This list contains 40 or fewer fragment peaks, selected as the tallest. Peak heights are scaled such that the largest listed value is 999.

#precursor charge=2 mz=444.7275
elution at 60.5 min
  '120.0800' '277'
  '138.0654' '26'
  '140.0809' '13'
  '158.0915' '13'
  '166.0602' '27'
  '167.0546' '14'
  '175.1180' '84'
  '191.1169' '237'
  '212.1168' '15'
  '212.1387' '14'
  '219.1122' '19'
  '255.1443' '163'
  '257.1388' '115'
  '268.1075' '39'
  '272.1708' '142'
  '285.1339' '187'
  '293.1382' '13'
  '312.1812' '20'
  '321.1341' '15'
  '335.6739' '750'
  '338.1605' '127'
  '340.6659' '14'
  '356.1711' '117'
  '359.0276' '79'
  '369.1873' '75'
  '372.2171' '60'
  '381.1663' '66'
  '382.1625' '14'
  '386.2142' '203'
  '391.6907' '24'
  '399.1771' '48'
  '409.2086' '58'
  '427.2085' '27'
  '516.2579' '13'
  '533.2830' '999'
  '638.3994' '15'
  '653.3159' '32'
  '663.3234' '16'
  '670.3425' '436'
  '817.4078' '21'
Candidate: TRGAC(+57.02)APR
Confidence in the match: 90%
Mods: carbamidomethylation on C5
Chemical formula: C34H61N15O11S
Share of listed intensity explained: 15%
Bonds covered: 3 of 7
Protein match: Uncharacterized protein (Gm10266, Q8CDX3)
Measured neutral mass: 887.440 Da
Residues whose order the peaks leave open: T1-A4, C5-A6
Assigned peaks:
175.12 → y(1)
272.17 → y(2)
386.21 → b(4)
158.09 → y(1)-NH3
255.14 → y(2)-NH3
369.19 → b(4)-NH3

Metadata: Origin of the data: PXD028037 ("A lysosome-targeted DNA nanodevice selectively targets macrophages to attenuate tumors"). Taxon: Mus musculus. Protein cleavage by trypsin. Acquisition details: instrument Orbitrap Fusion Lumos, fragmentation HCD.